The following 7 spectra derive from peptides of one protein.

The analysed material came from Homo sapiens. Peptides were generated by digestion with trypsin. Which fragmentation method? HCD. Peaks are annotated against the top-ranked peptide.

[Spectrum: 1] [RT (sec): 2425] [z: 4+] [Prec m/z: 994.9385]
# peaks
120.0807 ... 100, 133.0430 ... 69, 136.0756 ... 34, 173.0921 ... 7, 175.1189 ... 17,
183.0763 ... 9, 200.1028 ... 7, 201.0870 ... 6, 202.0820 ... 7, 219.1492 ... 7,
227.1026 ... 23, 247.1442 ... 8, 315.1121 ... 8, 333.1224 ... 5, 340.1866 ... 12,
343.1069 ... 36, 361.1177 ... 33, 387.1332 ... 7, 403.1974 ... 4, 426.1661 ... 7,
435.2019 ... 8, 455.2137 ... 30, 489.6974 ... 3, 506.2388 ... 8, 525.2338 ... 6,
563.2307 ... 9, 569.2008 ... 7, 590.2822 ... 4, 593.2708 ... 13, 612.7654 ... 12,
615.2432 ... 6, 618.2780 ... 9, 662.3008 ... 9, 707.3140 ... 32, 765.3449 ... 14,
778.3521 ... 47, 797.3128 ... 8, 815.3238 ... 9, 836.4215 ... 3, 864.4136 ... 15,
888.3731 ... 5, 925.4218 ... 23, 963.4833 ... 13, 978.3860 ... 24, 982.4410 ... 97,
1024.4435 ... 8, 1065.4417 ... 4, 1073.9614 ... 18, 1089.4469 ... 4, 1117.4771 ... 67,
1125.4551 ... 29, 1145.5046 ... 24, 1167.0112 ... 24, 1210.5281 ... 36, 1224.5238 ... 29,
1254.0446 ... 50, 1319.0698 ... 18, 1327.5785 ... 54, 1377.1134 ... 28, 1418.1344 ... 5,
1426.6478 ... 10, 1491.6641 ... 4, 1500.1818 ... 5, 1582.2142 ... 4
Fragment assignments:
175.1189	y1 +R
435.2019	y3 +ME
506.2388	y4 +A
593.2708	y5 +S
707.3140	y6 +N
778.3521	y7 +A
925.4218	y8 +F
982.4410	y9 +G
1145.5046	y10 +Y
1073.9614	y20²⁺
1117.4771	y21²⁺ +S
1167.0112	y22²⁺ +V
1210.5281	y23²⁺ +S
1254.0446	y24²⁺ +S
1327.5785	y25²⁺ +F
1377.1134	y26²⁺ +V
1426.6478	y27²⁺ +V
1500.1818	y28²⁺ +F
201.0870	b2 +EA
361.1177	b3 +C[Carbamidomethyl]
815.3238	b7
978.3860	b8 +Y
1125.4551	b9 +F
1224.5238	b10 +V
1065.4417	y20-NH3²⁺
1319.0698	y25-NH3²⁺
1418.1344	y27-NH3²⁺
1491.6641	y28-NH3²⁺
183.0763	b2-H2O
343.1069	b3-H2O
569.2008	b5-H2O
797.3128	b7-H2O
173.0921	a2
333.1224	a3
202.0820	int SN
219.1492	int FV-CO
227.1026	int PE
247.1442	int FV
340.1866	int PEL
387.1332	int C[Carbamidomethyl]PE
426.1661	int DYF
455.2137	int PELD
525.2338	int DYFV
618.2780	int PELDY
765.3449	int PELDYF
120.0807	F immonium
133.0430	C(cam) immonium
136.0756	Y immonium
Suggested sequence: EAC[Carbamidomethyl]PELDYFVVFSSVSC[Carbamidomethyl]GRGNAGQSNYGFANSAMER
Probability: 99%
Not ruled out: none

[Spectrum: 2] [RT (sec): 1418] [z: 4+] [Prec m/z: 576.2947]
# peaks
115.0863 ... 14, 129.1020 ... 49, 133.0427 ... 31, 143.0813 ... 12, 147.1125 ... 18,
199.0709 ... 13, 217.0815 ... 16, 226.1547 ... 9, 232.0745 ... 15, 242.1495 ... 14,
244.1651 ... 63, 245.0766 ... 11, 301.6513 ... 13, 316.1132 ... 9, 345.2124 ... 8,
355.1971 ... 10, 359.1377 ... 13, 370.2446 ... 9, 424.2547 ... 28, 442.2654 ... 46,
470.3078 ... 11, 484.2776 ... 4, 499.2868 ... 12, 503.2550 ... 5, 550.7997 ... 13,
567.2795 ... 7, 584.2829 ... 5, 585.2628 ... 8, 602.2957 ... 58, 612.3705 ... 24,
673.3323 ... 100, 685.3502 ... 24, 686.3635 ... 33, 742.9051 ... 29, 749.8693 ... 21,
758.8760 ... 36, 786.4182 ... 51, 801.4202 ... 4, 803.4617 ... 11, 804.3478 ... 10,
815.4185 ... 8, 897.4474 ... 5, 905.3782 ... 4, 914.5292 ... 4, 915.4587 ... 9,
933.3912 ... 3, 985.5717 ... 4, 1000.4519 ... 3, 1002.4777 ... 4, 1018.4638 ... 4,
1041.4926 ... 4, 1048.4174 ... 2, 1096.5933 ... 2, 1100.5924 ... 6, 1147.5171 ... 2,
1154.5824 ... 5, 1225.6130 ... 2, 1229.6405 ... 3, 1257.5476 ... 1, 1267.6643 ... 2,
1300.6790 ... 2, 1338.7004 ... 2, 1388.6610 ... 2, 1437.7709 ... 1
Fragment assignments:
147.1125	y1 +K
244.1651	y2 +P
345.2124	y3 +T
442.2654	y4 +P
602.2957	y5 +C[Carbamidomethyl]
301.6513	y5²⁺
673.3323	y6 +A
786.4182	y7 +L
915.4587	y8 +E
370.2446	b3 +KLQ
499.2868	b4 +E
612.3705	b5 +L
914.5292	b8 +SSK
985.5717	b9 +A
1100.5924	b10 +D
550.7997	b10²⁺
1229.6405	b11 +E
1300.6790	b12 +A
758.8760	b14²⁺ +SE
815.4185	b15²⁺ +L
129.1020	y1-H2O
226.1547	y2-H2O
424.2547	y4-H2O
584.2829	y5-H2O
897.4474	y8-H2O
484.2776	b9-H2O²⁺
685.3502	b13-H2O²⁺
749.8693	b14-H2O²⁺
199.0709	int SE-H2O
217.0815	int SE
232.0745	int AC[Carbamidomethyl]
242.1495	int LQ
245.0766	int DE
316.1132	int ADE
359.1377	int C[Carbamidomethyl]PT
133.0427	C(cam) immonium
Suggested sequence: KLQELSSKADEASELAC[Carbamidomethyl]PTPK
Probability: 99%
Not ruled out: none

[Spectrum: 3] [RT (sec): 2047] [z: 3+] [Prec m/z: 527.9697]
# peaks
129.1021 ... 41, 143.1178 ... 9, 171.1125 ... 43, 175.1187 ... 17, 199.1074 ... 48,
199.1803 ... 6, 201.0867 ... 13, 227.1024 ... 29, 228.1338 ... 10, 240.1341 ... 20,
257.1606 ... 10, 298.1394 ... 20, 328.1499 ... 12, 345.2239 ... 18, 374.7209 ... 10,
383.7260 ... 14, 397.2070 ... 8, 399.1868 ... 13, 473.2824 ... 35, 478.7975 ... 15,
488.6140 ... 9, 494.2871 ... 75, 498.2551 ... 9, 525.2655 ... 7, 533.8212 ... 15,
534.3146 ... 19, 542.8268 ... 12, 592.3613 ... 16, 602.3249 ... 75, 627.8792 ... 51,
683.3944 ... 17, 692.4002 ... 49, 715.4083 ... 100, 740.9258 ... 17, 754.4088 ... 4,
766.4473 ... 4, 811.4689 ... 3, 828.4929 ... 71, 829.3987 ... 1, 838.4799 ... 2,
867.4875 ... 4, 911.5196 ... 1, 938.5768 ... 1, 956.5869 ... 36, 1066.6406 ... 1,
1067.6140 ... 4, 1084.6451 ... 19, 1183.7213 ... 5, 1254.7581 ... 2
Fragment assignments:
175.1187	y1 +R
345.2239	y3 +GL
473.2824	y4 +Q
602.3249	y5 +E
715.4083	y6 +L
828.4929	y7 +L
956.5869	y8 +K
478.7975	y8²⁺
1084.6451	y9 +Q
542.8268	y9²⁺
1183.7213	y10 +V
592.3613	y10²⁺
1254.7581	y11 +A
627.8792	y11²⁺
692.4002	y12²⁺ +E
740.9258	y13²⁺ +P
494.2871	y13³⁺
199.1074	b2 +TP
328.1499	b3 +E
399.1868	b4 +A
498.2551	b5 +V
754.4088	b7 +QK
867.4875	b8 +L
811.4689	y7-NH3
938.5768	y8-H2O
1066.6406	y9-H2O
1067.6140	y9-NH3
533.8212	y9-H2O²⁺
534.3146	y9-NH3²⁺
683.3944	y12-H2O²⁺
171.1125	a2
201.0867	int EA
227.1024	int PE
228.1338	int VQ
257.1606	int QK
298.1394	int PEA
397.2070	int PEAV
525.2655	int PEAVQ
Suggested sequence: TPEAVQKLLEQGLR
Probability: 99%
Not ruled out: none

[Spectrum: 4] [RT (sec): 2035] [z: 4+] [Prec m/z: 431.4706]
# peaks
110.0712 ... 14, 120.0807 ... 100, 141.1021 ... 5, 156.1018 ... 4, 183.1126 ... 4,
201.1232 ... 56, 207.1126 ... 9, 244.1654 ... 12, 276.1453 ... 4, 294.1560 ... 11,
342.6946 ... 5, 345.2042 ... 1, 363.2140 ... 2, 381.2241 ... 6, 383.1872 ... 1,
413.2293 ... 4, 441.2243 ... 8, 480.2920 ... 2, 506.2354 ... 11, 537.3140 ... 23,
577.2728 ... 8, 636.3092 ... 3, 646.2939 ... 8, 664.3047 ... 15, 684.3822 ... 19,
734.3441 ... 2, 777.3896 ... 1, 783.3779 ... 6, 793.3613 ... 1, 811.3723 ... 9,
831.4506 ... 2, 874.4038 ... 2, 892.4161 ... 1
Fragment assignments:
244.1654	y2 +PK
381.2241	y3 +H
480.2920	y4 +V
537.3140	y5 +G
684.3822	y6 +F
342.6946	y6²⁺
831.4506	y7 +F
734.3441	b6
892.4161	b8 +AS
363.2140	y3-H2O
874.4038	b8-H2O
201.1232	a2
294.1560	int GVH
441.2243	int FGVH
506.2354	int SRFD
110.0712	H immonium
120.0807	F immonium
Suggested sequence: DLSRFDASFFGVHPK
Probability: 99%
Not ruled out: none

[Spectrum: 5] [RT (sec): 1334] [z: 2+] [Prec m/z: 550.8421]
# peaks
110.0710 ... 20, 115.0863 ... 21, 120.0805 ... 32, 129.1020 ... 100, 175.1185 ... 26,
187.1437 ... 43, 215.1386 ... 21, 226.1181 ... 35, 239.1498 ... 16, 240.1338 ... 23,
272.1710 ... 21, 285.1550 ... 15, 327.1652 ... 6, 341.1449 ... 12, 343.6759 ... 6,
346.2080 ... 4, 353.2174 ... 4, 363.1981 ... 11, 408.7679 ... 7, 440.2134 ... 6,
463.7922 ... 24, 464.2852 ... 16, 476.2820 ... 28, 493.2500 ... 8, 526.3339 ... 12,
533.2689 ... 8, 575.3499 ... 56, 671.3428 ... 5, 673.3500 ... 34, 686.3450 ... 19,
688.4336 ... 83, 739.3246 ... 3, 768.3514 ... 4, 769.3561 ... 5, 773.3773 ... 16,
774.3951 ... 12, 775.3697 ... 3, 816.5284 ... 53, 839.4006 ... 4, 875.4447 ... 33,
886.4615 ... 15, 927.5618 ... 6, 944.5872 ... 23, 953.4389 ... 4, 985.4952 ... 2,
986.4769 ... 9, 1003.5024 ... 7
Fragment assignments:
175.1185	y1 +R
363.1981	y3 +TS
476.2820	y4 +L
575.3499	y5 +V
688.4336	y6 +L
816.5284	y7 +K
408.7679	y7²⁺
944.5872	y8 +Q
285.1550	b3 +GVQ
526.3339	b5 +KL
927.5618	y8-NH3
464.2852	y8-NH3²⁺
129.1020	a2
187.1437	int LT-CO
215.1386	int LT
Suggested sequence: GVQKLVLTSR
Probability: 99%
Not ruled out: none

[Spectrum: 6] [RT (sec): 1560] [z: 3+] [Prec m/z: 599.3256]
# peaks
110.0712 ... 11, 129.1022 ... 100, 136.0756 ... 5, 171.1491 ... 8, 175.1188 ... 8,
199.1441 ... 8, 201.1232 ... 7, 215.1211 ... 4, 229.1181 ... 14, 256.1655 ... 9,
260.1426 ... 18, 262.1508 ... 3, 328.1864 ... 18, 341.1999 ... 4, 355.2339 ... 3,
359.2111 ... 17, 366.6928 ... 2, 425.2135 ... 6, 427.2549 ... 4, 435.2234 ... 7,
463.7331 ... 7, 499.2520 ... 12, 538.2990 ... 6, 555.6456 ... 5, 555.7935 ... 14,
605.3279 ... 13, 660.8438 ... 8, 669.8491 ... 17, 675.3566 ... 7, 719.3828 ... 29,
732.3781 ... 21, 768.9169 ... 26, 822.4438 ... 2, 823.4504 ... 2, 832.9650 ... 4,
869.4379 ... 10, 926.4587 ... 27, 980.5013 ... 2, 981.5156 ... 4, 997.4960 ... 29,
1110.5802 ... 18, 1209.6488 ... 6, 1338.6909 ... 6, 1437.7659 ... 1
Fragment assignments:
175.1188	y1 +R
262.1508	y2 +S
425.2135	y3 +Y
538.2990	y4 +L
675.3566	y5 +H
732.3781	y6 +G
366.6928	y6²⁺
869.4379	y7 +H
435.2234	y7²⁺
926.4587	y8 +G
463.7331	y8²⁺
997.4960	y9 +A
499.2520	y9²⁺
1110.5802	y10 +L
555.7935	y10²⁺
1209.6488	y11 +V
605.3279	y11²⁺
1338.6909	y12 +E
669.8491	y12²⁺
1437.7659	y13 +V
719.3828	y13²⁺
768.9169	y14²⁺ +V
832.9650	y15²⁺ +K
555.6456	y15³⁺
260.1426	b2 +MK
359.2111	b3 +V
660.8438	y12-H2O²⁺
341.1999	b3-H2O
171.1491	int VV-CO
199.1441	int VV
201.1232	int VE-CO
229.1181	int VE
328.1864	int VVE
427.2549	int VVEV
110.0712	H immonium
136.0756	Y immonium
Suggested sequence: MKVVEVLAGHGHLYSR
Probability: 99%
Not ruled out: none

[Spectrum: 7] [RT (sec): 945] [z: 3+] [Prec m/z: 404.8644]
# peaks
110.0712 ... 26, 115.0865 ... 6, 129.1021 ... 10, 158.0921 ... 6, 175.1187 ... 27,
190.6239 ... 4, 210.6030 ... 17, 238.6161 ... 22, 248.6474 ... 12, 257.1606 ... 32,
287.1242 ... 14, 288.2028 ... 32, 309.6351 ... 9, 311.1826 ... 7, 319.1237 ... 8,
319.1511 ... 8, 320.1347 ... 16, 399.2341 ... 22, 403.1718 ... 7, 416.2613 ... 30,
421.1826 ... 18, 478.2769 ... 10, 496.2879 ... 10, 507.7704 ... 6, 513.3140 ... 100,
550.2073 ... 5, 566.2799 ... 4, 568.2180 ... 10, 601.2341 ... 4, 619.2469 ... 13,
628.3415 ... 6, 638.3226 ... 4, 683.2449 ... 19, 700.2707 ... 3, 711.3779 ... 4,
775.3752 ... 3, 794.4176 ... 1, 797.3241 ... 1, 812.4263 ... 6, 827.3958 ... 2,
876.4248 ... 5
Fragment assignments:
175.1187	y1 +R
288.2028	y2 +L
416.2613	y3 +Q
513.3140	y4 +P
257.1606	y4²⁺
628.3415	y5 +D
775.3752	y6 +M[Oxidation]
876.4248	y7 +T
700.2707	b6
797.3241	b7 +P
158.0921	y1-NH3
399.2341	y3-NH3
496.2879	y4-NH3
248.6474	y4-NH3²⁺
711.3779	y6-CH4SO
812.4263	y7-CH4SO
319.1511	b3-H2O
320.1347	b3-NH3
421.1826	b4-NH3
210.6030	b4-H2O²⁺
568.2180	b5-NH3
683.2449	b6-NH3
110.0712	H immonium
Suggested sequence: QAHTM[Oxidation]DPQLR
Probability: 99%
Not ruled out: none

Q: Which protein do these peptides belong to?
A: Fatty acid synthase (FASN, P49327).